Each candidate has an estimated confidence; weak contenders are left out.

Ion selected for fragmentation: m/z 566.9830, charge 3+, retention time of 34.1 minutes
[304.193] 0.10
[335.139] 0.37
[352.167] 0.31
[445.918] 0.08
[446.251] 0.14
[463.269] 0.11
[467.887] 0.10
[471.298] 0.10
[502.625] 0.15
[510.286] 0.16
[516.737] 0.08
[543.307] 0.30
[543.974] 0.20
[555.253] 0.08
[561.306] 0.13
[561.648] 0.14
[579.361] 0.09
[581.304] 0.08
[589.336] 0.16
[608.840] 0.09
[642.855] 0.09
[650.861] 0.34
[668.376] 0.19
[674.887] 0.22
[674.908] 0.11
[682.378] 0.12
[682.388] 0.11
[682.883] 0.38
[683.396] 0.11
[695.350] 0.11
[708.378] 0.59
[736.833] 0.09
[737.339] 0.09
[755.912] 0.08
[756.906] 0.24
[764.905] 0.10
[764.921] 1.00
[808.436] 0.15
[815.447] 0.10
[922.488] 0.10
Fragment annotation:
352.167 → y2
581.304 → y4
695.350 → y5
808.436 → y6
922.488 → y7
650.861 → y10^2
708.378 → y11^2
764.921 → y12^2
543.307 → y13^3
446.251 → b8^2
755.912 → y12-18^2
510.286 → b5-17
561.306 → parent-17^3
Putative peptide: AVLDKLHNLNTKWF (0.99)
Mods: none
Precursor mass error: +1.1 ppm
Intensity explained: 48%
Observed mass: 1697.927 Da
Order not shown by the fragments: K5-H7, T11-K12, W13-F14

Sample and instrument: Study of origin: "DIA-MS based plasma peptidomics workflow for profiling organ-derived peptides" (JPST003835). The sample was sourced from Mus musculus. Recorded for this sample: material: pancreas; extract: endogenous peptide extract. These peptides were analyzed without prior protease digestion. Acquired on timsTOF HT.